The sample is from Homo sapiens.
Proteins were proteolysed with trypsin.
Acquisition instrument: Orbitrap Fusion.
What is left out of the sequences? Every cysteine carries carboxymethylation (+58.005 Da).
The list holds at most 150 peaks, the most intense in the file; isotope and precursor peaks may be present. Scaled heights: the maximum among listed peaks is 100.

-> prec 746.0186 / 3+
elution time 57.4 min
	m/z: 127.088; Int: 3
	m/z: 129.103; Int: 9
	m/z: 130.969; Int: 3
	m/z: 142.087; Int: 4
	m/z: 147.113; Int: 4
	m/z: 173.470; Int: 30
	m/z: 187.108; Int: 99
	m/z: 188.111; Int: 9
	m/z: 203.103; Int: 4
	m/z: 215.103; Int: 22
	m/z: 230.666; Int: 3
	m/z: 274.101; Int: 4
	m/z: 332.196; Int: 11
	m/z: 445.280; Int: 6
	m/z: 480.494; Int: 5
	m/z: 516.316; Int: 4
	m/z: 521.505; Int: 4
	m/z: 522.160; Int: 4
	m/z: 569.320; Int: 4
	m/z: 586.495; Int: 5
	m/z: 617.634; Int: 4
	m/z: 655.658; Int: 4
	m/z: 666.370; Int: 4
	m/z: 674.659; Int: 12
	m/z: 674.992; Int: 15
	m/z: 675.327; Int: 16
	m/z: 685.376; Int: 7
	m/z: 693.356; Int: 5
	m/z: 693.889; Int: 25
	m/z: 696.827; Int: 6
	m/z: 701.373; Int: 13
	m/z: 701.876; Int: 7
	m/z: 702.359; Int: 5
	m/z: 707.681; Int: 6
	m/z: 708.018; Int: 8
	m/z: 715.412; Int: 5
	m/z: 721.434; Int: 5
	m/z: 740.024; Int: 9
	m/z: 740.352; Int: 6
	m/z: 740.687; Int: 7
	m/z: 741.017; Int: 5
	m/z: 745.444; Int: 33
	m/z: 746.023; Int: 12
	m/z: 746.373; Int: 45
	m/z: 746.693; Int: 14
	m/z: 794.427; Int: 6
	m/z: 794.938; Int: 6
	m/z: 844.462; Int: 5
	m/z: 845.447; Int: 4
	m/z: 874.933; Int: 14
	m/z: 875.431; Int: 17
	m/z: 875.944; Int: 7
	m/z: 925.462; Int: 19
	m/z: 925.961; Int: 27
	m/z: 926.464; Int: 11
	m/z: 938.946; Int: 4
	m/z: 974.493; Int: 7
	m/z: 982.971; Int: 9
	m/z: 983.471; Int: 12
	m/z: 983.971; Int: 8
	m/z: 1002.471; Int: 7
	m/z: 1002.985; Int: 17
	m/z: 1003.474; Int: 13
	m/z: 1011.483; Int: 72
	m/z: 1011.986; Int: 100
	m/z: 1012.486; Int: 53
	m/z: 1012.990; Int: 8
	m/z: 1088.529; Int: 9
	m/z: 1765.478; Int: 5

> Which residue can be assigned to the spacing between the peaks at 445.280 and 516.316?
It works out to 71.036, which fits alanine (A) (residue mass 71.037).

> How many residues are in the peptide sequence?
21 residues long.

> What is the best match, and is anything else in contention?
DVGDTCSVGKKDEEQAALGQK
Probability: 99%

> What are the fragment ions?
147.11 -> y1 +K | 332.20 -> y3 +GQ | 445.28 -> y4 +L | 516.32 -> y5 +A | 715.41 -> y7 +QA | 844.46 -> y8 +E | 1088.53 -> y10 +DE | 701.37 -> y13++ +GKK | 794.43 -> y15++ +SV | 874.93 -> y16++ +C | 925.46 -> y17++ +T | 982.97 -> y18++ +D | 1011.48 -> y19++ +G | 674.66 -> y19+++ | 707.68 -> y20+++ +V | 215.10 -> b2 +DV | 129.10 -> y1-H2O | 1002.47 -> y19-H2O++ | 187.11 -> a2 | 740.02 -> precursor-H2O+++ | 746.02 -> precursor+++ | 188.11 -> a2 M+1 | 674.99 -> y19+++ M+1 | 675.33 -> y19+++ M+2 | 701.88 -> y13++ M+1 | 708.02 -> y20+++ M+1 | 740.35 -> precursor-H2O+++ M+1 | 740.69 -> precursor-H2O+++ M+2 | 741.02 -> precursor-H2O+++ M+3 | 875.43 -> y16++ M+1 | 925.96 -> y17++ M+1 | 926.46 -> y17++ M+2 | 983.47 -> y18++ M+1 | 983.97 -> y18++ M+2 | 1011.99 -> y19++ M+1 | 1012.49 -> y19++ M+2 | 1012.99 -> y19++ M+3